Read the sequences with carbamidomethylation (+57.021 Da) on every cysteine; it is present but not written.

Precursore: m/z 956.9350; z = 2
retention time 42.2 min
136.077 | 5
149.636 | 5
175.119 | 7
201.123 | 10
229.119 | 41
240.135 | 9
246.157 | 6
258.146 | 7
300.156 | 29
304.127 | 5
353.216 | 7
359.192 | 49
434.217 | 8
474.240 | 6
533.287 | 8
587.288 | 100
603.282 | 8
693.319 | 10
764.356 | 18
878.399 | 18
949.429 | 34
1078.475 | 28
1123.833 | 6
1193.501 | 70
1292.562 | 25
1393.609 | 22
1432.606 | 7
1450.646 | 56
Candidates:
1) VEAYGTVDEANACVGMAR | 99%
Modified residues: only the fixed ones; Mass error: +5.2 ppm; Bonds covered: 15 of 17; Protein: Corrinoid adenosyltransferase (BruAb1_1951, Q57AS9); Residues: 32-49; Organism: Brucella abortus; Observed mass: 1911.855 Da
Peak labels:
immonium Y: 136.077
y1: 175.119
a2: 201.123
b2: 229.119
int(GTV-H2O): 240.135
y2: 246.157
int(GTV): 258.146
b3: 300.156
y4: 434.217
y5: 533.287
b6-H2O: 603.282
y6: 693.319
y7: 764.356
y8: 878.399
y9: 949.429
y10: 1078.475
y11: 1193.501
y12: 1292.562
y13: 1393.609
y14: 1450.646

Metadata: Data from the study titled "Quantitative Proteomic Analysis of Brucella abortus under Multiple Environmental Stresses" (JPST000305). The specimen is from Brucella abortus. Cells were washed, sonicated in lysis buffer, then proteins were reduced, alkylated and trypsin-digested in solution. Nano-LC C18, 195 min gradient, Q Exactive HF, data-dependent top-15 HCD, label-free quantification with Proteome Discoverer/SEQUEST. Sample details: strain: 104-M; material: cells. Digestion: trypsin.